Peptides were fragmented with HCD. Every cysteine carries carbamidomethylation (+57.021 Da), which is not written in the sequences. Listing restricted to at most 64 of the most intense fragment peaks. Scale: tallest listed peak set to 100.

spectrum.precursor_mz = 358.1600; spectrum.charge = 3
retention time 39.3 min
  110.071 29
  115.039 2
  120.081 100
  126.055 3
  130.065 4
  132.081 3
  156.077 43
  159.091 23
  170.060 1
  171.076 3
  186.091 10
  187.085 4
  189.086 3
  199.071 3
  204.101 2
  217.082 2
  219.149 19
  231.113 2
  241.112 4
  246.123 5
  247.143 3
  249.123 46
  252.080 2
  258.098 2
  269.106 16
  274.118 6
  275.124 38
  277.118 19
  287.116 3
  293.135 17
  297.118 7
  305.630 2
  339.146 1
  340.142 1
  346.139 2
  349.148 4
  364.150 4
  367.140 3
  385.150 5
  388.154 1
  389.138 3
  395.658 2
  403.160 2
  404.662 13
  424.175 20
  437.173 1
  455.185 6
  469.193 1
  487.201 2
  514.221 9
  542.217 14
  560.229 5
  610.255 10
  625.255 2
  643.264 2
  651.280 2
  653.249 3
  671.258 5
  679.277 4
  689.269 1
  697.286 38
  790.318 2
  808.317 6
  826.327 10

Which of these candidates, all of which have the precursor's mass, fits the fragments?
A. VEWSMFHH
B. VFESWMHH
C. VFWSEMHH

B = VFESWMHH. Tally of matched b and y ions: 3 for A, 10 for B and 7 for C.

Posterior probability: 0.99
Fragment ions:
110.071: imm H
120.081: imm F
156.077: y1
159.091: imm W
189.086: int ES-CO
199.071: int ES-H2O
217.082: int ES
219.149: a2
241.112: int MH-CO
246.123: int SW-CO
247.143: b2
249.123: int FE-CO
269.106: int MH
274.118: int SW
275.124: y2-H2O
277.118: int FE
293.135: y2
305.630: y4(2+)
340.142: y5-H2O(2+)
346.139: int FES-H2O
349.148: y5(2+)
364.150: int FES
385.150: int ESW-H2O
403.160: int ESW
404.662: y6-H2O(2+)
424.175: y3
455.185: int WMH
487.201: y7(2+)
542.217: int SWMH
610.255: y4
679.277: y5-H2O
697.286: y5
808.317: y6-H2O
826.327: y6